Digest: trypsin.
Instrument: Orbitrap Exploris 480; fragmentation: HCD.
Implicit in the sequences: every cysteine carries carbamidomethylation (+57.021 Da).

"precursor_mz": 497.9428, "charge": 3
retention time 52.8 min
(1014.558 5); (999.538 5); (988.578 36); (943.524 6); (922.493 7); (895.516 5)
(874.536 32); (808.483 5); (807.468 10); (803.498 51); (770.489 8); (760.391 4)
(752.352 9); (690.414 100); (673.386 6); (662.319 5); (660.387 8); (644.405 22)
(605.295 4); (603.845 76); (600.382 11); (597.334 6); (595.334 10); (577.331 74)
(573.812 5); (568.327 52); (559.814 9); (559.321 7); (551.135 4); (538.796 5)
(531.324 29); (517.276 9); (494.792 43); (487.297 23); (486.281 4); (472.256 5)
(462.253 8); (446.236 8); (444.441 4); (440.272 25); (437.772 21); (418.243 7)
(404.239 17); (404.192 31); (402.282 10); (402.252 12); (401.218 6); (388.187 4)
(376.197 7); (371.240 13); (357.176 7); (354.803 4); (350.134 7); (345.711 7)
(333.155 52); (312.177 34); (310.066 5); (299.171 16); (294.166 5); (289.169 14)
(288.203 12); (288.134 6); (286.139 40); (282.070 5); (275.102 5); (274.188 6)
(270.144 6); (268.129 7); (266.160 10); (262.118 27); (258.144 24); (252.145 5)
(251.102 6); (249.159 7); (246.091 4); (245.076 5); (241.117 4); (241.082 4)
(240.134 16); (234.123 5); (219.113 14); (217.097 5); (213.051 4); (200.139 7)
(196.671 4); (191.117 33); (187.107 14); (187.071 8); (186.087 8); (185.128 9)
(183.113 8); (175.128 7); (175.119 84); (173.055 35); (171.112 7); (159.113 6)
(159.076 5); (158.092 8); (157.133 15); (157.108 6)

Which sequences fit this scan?
DGLAFNALIHKHR
Probability: 99%

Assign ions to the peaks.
{"y1": 175.12, "y2": 312.18, "y3": 440.27, "y4": 577.33, "y4^2": 289.17, "y5": 690.41, "y5^2": 345.71, "y6": 803.50, "y6^2": 402.25, "y7": 874.54, "y7^2": 437.77, "y8": 988.58, "y8^2": 494.79, "y9^2": 568.33, "y10^2": 603.85, "y11^2": 660.39, "b2": 173.06, "b3": 286.14, "b4": 357.18, "y1-H2O": 157.11, "y1-NH3": 158.09, "y2-H2O": 294.17, "y4-H2O": 559.32, "y5-NH3": 673.39, "y8-NH3^2": 486.28, "y9-NH3^2": 559.81, "y10-NH3^2": 595.33, "b3-H2O": 268.13, "a3": 258.14, "LA-CO internal": 157.13, "GL internal": 171.11, "LA internal": 185.13, "NA internal": 186.09, "AF-CO internal": 191.12, "AF internal": 219.11, "FN-CO internal": 234.12, "FN internal": 262.12, "HK internal": 266.16, "NAL internal": 299.17, "AFN internal": 333.16, "AFNA internal": 404.19, "LAFN internal": 446.24}

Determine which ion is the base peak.
Peak at m/z 690.414, assigned y5: the last 5 residues (IHKHR), charge 1+.

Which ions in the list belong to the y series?
y1, y2, y3, y4, y5, y6, y7, y8, y9, y10 and y11.